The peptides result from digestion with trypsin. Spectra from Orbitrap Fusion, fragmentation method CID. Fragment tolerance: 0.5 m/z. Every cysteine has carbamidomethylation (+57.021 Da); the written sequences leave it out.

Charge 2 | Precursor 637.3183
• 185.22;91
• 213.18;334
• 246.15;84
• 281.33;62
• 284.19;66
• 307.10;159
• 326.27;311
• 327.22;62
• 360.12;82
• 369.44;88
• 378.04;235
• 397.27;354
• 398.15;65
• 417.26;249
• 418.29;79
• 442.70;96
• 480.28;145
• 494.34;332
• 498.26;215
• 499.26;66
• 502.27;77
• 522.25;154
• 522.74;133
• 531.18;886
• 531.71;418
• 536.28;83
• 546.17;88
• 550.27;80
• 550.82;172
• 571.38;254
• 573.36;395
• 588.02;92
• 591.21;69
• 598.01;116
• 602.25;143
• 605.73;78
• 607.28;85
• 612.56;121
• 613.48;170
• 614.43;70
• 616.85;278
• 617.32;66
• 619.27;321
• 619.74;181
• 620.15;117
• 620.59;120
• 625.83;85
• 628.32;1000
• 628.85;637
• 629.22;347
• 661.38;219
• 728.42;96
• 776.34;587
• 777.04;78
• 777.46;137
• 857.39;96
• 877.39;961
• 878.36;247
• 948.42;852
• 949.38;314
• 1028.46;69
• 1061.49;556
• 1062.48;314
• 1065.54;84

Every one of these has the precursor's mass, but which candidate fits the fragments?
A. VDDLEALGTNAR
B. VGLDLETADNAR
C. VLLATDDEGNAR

The peptide is VLLATDDEGNAR (C). Counting the matched b and y ions gives 4 for A, 9 for B and 19 for C.

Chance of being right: 0.99
Fragment matches:
prec-H2O++	628.32
y8	877.39
y10++	531.18
y9	948.42
y7	776.34
y10	1061.49
b4	397.27
b2	213.18
y10 M+1	1062.48
y9 M+1	949.38
b3	326.27
y4	417.26
y8 M+1	878.36
y6	661.38
b5	498.26
b6	613.48
b5-H2O	480.28
b7	728.42
b8	857.39
y11++	588.02
a2	185.22
y5	546.17
y2	246.15
y3	360.12
y4 M+1	418.29
b6 M+1	614.43
b10	1028.46
b5 M+1	499.26
b4 M+1	398.15